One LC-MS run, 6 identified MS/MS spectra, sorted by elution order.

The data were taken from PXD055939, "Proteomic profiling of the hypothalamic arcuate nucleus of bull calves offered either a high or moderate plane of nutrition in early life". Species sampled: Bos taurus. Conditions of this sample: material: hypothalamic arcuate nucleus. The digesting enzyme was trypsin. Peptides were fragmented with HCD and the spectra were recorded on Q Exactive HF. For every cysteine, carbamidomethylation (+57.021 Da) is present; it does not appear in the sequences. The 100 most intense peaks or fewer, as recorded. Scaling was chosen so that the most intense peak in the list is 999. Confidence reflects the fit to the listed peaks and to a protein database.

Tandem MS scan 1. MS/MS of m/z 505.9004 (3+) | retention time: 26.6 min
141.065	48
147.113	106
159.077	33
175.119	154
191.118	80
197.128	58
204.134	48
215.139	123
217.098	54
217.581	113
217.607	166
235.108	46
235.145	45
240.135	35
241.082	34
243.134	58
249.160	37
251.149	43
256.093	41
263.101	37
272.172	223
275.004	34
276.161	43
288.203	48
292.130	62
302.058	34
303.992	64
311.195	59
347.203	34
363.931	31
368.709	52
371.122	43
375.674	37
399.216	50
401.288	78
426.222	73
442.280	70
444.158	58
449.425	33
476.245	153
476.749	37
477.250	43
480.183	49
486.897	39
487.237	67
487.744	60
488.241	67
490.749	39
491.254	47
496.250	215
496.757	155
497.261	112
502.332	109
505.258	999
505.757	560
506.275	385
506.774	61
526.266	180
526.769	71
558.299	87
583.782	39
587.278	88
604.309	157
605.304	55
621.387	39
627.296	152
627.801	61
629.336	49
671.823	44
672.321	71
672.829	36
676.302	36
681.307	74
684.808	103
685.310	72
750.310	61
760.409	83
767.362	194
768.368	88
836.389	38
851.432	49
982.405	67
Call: FDSDAPNPRDEPR
Conf.: 99%
Modified residues: none | Calculated mass: 1514.6750 Da | Measured neutral mass: 1514.679 Da
Fragment assignments: y1 175.119 | a2 235.108 | b2 263.101 | y2 272.172 | y8^2+ 490.749 | y8^2+ isotope 491.254 | y9^2+ 526.266 | y9^2+ isotope 526.769 | y10^2+ 583.782 | y11^2+ 627.296 | y11^2+ isotope 627.801 | y12-NH3^2+ 676.302 | y12^2+ 684.808 | y12^2+ isotope 685.310

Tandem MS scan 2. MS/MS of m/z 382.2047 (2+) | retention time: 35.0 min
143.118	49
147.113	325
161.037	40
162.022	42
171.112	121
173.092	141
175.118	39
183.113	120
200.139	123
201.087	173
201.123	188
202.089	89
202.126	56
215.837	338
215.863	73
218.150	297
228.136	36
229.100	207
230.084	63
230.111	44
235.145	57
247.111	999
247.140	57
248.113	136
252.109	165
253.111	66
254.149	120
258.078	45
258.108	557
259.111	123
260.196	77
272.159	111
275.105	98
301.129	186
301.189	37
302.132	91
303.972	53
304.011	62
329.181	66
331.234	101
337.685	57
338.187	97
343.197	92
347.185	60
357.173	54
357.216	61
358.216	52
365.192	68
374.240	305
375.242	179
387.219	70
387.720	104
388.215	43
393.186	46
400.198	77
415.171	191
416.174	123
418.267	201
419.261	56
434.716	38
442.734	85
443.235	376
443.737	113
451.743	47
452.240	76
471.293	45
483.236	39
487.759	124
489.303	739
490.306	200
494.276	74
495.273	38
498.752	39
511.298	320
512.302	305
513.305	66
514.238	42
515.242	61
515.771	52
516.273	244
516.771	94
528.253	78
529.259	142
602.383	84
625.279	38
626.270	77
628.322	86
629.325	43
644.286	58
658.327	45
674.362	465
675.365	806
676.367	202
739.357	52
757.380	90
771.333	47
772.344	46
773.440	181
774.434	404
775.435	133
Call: (pyro)-QYASALK
Conf.: 95%
Modified residues: cyclisation to pyroglutamate on the N-terminus | Calculated mass: 762.3912 Da | Measured neutral mass: 762.395 Da
Fragment assignments: y1 147.113 | y4-NH3^2+ 201.123 | int(ASA) 230.111 | a2 247.111 | a2 isotope 248.113 | int(SAL-H2O) 254.149 | b2-NH3 258.078 | y2 260.196 | int(SAL) 272.159 | b2 275.105 | y3 331.234 | int(ASAL) 343.197 | y4 418.267 | y5-H2O 471.293 | y5 489.303 | y5 isotope 490.306

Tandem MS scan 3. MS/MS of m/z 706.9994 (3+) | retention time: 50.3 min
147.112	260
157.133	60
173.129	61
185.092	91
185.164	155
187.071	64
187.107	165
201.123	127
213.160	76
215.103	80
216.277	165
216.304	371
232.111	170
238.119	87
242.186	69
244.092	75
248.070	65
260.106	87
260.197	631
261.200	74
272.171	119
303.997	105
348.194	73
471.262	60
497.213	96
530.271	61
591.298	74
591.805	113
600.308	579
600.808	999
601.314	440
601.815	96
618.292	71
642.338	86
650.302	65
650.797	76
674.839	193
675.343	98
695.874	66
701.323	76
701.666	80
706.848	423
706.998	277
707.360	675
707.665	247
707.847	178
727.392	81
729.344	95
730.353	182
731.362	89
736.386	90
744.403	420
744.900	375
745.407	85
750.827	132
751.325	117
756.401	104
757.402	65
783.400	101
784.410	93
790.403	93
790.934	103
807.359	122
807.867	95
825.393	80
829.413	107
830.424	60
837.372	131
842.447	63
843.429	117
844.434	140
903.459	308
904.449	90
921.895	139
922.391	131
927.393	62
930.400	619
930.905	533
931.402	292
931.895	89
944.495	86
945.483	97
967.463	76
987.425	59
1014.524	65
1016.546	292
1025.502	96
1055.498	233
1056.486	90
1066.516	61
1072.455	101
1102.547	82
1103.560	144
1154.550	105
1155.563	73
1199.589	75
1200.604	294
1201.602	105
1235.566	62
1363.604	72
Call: ADTERQNQEYQHLMDIK
Conf.: 99%
Modified residues: none | Calculated mass: 2117.9800 Da | Measured neutral mass: 2117.976 Da
Fragment assignments: y1 147.112 | b2 187.071 | y2-H2O 242.186 | y2 260.197 | y2 isotope 261.200 | b6 701.323 | precursor^3+ 706.998 | b12^2+ 750.827 | b12^2+ isotope 751.325 | y6 756.401 | y6 isotope 757.402 | b13^2+ 807.359 | b13^2+ isotope 807.867 | b15-NH3^2+ 921.895 | b15-NH3^2+ isotope 922.391 | b15^2+ 930.400 | b15^2+ isotope 930.905 | b15^2+ 2nd isotope 931.402 | b15^2+ 3rd isotope 931.895 | b9 1072.455 | b11 1363.604

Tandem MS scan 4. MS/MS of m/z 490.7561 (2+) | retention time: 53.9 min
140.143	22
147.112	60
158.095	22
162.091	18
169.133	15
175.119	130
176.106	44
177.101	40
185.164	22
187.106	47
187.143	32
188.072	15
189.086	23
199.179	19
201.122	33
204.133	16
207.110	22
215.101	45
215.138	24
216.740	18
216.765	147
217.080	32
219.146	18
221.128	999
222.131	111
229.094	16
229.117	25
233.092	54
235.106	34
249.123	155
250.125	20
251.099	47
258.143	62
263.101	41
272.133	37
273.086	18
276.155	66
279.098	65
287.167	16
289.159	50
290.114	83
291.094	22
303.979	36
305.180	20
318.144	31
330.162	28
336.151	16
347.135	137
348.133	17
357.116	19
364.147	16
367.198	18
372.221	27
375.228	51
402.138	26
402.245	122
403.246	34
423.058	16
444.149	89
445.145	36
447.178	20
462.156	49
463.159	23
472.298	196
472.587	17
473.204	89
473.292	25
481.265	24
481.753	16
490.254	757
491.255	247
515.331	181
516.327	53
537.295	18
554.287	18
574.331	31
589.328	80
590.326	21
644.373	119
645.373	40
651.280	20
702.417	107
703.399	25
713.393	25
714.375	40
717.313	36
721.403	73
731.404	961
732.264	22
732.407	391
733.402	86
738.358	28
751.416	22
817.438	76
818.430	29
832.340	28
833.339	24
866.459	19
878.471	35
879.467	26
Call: YDLVDVTR
Conf.: 90%
Modified residues: none | Calculated mass: 979.4975 Da | Measured neutral mass: 979.498 Da
Fragment assignments: y1-NH3 158.095 | y1 175.119 | a2 251.099 | b2 279.098 | y3 375.228 | precursor-H2O^2+ 481.753 | y5 589.328 | y6 702.417 | y7 817.438

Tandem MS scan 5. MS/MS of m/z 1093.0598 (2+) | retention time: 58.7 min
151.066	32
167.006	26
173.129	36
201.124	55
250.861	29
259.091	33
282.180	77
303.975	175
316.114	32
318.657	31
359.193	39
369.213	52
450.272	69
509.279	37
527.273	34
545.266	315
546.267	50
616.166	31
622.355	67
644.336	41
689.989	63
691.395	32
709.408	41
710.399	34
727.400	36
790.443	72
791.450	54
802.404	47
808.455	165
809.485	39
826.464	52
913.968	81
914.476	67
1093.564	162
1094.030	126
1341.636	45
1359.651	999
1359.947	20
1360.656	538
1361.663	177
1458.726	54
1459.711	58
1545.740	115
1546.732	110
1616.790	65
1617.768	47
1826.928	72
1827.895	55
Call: TVGTPLASVPGSTNTGTVPGSER
Conf.: 90%
Modified residues: none | Calculated mass: 2184.1022 Da | Measured neutral mass: 2184.105 Da
Fragment assignments: a2 173.129 | b2 201.124 | int(PLA) 282.180 | b4 359.193 | int(GTPL) 369.213 | y5 545.266 | y5 isotope 546.267 | b7-H2O 622.355 | y6 644.336 | b8 727.400 | y8 802.404 | b9-H2O 808.455 | b9 826.464 | y19^2+ 913.968 | y19^2+ isotope 914.476 | y14-H2O 1341.636 | y14 1359.651 | y14 isotope 1360.656 | y14 2nd isotope 1361.663 | y15 1458.726 | y16 1545.740 | y16 isotope 1546.732 | y17 1616.790 | y19 1826.928

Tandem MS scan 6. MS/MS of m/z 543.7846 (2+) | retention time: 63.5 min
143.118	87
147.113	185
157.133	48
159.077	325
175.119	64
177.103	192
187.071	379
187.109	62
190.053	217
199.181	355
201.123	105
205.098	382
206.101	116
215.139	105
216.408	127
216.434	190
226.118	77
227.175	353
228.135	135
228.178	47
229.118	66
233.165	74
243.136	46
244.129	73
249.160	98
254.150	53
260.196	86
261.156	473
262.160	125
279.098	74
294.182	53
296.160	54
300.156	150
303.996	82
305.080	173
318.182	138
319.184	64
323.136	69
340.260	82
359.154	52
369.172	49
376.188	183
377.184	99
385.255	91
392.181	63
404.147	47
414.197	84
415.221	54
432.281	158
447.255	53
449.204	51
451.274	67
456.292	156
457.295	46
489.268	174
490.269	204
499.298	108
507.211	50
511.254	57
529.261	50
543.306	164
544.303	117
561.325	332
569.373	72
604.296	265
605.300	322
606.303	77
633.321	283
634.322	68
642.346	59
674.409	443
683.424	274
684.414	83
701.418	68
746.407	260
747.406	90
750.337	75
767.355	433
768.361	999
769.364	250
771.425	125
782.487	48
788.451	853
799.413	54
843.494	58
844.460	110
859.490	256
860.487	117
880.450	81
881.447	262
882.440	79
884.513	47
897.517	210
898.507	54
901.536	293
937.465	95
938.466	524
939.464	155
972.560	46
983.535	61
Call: (ac)-M(ox)DVNIAPLR
Conf.: 90%
Modified residues: acetylation on the N-terminus and oxidation on M1 | Calculated mass: 1085.5539 Da | Measured neutral mass: 1085.555 Da
Fragment assignments: y1 175.119 | b1 190.053 | b2 305.080 | y3 385.255 | b3 404.147 | y4 456.292 | y4 isotope 457.295 | y5 569.373 | y6 683.424 | y7 782.487 | y8 897.517
Probable co-eluting peptide: DALNIETAIK (2+, m/z 544.30): y1 147.113 | b2 187.071 | y2 260.196 | b3 300.156 | b4 414.197 | y4 432.281 | y5 561.325 | y6 674.409 | y7 788.451 | y8 901.536